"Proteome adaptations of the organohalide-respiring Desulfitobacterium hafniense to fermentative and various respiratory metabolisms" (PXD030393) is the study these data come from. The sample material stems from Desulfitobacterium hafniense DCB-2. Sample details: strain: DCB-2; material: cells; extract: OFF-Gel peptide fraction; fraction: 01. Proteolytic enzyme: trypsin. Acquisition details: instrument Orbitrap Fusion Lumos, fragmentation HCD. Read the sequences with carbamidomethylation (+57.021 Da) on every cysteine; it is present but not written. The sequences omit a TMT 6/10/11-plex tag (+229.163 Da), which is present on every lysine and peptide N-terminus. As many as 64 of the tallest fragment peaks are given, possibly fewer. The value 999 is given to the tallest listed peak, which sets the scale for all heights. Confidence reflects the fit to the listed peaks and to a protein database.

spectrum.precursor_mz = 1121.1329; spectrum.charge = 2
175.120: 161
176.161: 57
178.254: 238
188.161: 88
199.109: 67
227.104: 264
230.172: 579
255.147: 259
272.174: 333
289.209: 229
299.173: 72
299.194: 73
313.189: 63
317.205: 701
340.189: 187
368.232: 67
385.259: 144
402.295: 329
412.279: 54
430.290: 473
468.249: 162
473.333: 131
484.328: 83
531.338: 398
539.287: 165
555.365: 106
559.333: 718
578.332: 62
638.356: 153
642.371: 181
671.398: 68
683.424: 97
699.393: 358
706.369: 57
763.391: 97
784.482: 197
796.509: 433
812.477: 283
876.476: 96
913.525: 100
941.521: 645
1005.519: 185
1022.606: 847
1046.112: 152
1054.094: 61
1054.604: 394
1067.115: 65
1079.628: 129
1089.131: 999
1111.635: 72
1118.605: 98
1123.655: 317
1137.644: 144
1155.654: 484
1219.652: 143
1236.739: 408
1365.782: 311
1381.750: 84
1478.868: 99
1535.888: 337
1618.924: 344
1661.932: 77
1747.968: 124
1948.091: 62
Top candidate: SLEM(+15.99)GLELTPEIQAVLPR
Reliability: secure
Modified residues: oxidation on M4
Monoisotopic mass: 2240.2289 Da
Bonds covered: 16 of 17
Protein's organism: Desulfitobacterium hafniense
Neutral mass: 2240.251 Da
Order not fixed by the main ion series: P10-E11
Fragment matches:
y1	175.120
internal TP	199.109
internal PE	227.104
cleaved tag	230.172
y2-NH3	255.147
y2	272.174
a1	289.209
internal QAV	299.173
internal IQA	313.189
b1	317.205
internal PEI	340.189
y3-NH3	368.232
y3	385.259
a2	402.295
b2-H2O	412.279
b2	430.290
internal PEIQ	468.249
y4	484.328
a3	531.338
internal PEIQA	539.287
y5	555.365
b3	559.333
internal PEIQAV	638.356
b4-CH4SO	642.371
y6	683.424
b5-CH4SO	699.393
b4	706.369
b5	763.391
y7	796.509
b6-CH4SO	812.477
b6	876.476
b7-CH4SO	941.521
b7	1005.519
y9	1022.606
b8-CH4SO	1054.604
parent-CH4SO++	1089.131
b8	1118.605
y10	1123.655
b9-CH4SO	1155.654
b9	1219.652
y11	1236.739
y12	1365.782
b11-CH4SO	1381.750
y13	1478.868
y14	1535.888
y15-CH4SO	1618.924
y16-CH4SO	1747.968